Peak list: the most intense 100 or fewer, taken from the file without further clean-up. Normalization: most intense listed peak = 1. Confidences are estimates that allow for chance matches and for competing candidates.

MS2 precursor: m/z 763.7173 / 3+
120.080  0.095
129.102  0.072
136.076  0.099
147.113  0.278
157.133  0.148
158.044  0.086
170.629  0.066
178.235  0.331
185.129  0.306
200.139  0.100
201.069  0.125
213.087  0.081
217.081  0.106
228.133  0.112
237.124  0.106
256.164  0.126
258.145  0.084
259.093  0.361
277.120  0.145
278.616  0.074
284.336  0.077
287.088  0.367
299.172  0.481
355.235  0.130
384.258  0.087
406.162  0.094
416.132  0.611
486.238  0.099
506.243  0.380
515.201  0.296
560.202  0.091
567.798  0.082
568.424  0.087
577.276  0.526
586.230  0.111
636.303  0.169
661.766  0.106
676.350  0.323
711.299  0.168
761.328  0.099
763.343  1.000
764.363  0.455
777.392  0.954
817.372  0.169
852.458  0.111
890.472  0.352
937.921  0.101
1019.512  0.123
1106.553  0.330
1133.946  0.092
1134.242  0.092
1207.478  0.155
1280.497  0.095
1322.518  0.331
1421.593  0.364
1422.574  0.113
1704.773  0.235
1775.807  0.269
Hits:
- AININGSPTSEVSELTVAC(cam)AQK (very likely)
Modifications: carbamidomethylation on C19 | Chemical formula: C95H161N27O36S | Calculated mass: 2288.1318 Da | Mass error: -0.8 ppm | Explained intensity: 35% | Backbone bonds with an ion: 10 of 21 | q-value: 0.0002 | From protein: Speckle targeted PIP5K1A-regulated poly(A) polymerase-like (LOC113496117, A0A7E5VRX5) | Position in protein: 818-839 | Neutral mass: 2288.130 Da
Fragment matches:
* 129.102 = y1-H2O
* 147.113 = y1
* 157.133 = a2
* 185.129 = b2
* 258.145 = y2-NH3
* 299.172 = b3
* 506.243 = y4
* 577.276 = y5
* 676.350 = y6
* 777.392 = y7
* 890.472 = y8
* 1019.512 = y9
* 1106.553 = y10

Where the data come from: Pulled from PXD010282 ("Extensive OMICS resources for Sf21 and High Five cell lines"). Species in the dataset: Spodoptera frugiperda and Trichoplusia ni. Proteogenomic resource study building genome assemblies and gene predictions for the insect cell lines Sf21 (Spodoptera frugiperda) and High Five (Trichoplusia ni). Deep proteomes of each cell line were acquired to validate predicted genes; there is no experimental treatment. Experimental condition: strain: High Five; material: cells; extract: tryptic peptides, high pH reversed-phase prefractionated; method: MaxQuant Andromeda peak list, HCD FTMS. The protease used was trypsin. Processing: isotope clusters collapsed and converted to charge 1; other peaks left as measured.